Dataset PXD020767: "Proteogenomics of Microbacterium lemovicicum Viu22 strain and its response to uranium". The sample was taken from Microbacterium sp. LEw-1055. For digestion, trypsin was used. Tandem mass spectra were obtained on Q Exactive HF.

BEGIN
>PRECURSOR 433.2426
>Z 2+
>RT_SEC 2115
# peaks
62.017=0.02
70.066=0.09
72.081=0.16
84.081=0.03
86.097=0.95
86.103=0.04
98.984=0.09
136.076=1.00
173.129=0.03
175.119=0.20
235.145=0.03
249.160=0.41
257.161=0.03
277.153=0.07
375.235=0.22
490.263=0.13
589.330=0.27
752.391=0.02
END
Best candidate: LYVDTVR - near certain, 99%
Monoisotopic mass: 864.4705 Da | Error: +0.1 ppm | Share of listed intensity explained: 91% | Bond coverage: 5 of 6 | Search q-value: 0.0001 | Measured neutral mass: 864.471 Da | Residues the ladder does not order: T5-V6
Identified fragments:
175.12: y1
375.24: y3
490.26: y4
589.33: y5
752.39: y6
277.15: b2
257.16: y2-NH3
249.16: a2
72.08: imm(V)
86.10: imm(L/I)
136.08: imm(Y)